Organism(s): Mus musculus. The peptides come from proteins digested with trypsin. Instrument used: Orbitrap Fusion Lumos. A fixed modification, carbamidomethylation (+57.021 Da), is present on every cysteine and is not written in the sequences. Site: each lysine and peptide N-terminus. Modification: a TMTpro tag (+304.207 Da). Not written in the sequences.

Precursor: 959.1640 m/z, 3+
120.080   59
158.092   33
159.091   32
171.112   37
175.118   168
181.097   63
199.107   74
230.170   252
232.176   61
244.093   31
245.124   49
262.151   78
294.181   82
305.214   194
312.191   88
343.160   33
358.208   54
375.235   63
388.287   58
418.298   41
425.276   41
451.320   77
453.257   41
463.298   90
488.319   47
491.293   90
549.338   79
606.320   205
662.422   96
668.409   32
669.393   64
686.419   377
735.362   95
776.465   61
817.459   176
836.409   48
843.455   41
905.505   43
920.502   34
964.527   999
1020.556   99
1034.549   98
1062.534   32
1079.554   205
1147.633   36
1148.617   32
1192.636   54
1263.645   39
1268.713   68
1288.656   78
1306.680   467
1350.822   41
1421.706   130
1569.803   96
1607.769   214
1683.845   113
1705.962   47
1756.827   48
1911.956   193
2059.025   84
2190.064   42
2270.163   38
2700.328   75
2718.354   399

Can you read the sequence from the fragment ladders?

At charge 3+, a precursor m/z of 959.1640 gives a neutral mass of 2874.470 Da.

From the C-terminus, the y series, with water plus one proton (19.018) as its origin:
y1 175.118: +156.100 = R
y2 262.151: +87.033 = S
y3 375.235: +113.084 = L/I
y4 488.319: +113.084 = L/I
y6 686.419: +198.100 = possibly P + T
y7 817.459: +131.040 = M
y8 964.527: +147.068 = F
y9 1079.554: +115.027 = D
y10 1192.636: +113.082 = L/I
y11 1306.680: +114.044 = N
y12 1421.706: +115.026 = D
y 1607.769: +186.063 = possibly W, or A + D, or E + G
y 2270.163: +662.394 = residues left unassigned
What remains between the final y ion and the whole peptide (MH+)? 605.31 = possibly D + W, after taking off the terminal +304.21

From the N-terminus, the b series, with one proton (1.007) as its origin:
b1 491.293: +490.286 = W with the terminal +304.21
b2 606.320: +115.027 = D
b3 735.362: +129.042 = E
b4 836.409: +101.047 = T
b5 1268.713: +432.304 = K(+304.21)
b 1569.803: +301.090 = possibly D + W
b 1683.845: +114.042 = N
b 1911.956: +228.111 = possibly D + L/I, or E + V, or M + P
b 2059.025: +147.069 = F
b 2190.064: +131.039 = M

From these steps alone: WDETK<gap 186.063>DNLDFM<gap 198.100>LLSR. L stands for leucine or isoleucine, which have the same mass.

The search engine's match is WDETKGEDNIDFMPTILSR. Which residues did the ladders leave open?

GE weighs 186.064, for the gap of 186.063.
PT weighs 198.100, for the gap of 198.100.
Whole peptide: calculated 2874.472 Da, measured 2874.470.

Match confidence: 99%
Explained peaks: Imm-F = 120.080, y1-17 = 158.092, Imm-W = 159.091, int PT-28 = 171.112, y1 = 175.118, int PT-18 = 181.097, int PT = 199.107, y2-17 = 245.124, y2 = 262.151, int PTI-18 = 294.181, tag ion = 305.214, int PTI = 312.191, int DNI = 343.160, y3-17 = 358.208, y3 = 375.235, int PTIL = 425.276, a1 = 463.298, y4 = 488.319, b1 = 491.293, b2 = 606.320, y6-18 = 668.409, y6-17 = 669.393, y6 = 686.419, b3 = 735.362, y7 = 817.459, b4 = 836.409, y8 = 964.527, y9-17 = 1062.534, y9 = 1079.554, y10 = 1192.636, b5 = 1268.713, y11 = 1306.680, y12 = 1421.706, b8 = 1569.803, y14 = 1607.769, b9 = 1683.845, b11 = 1911.956, b12 = 2059.025, b13 = 2190.064, y17 = 2270.163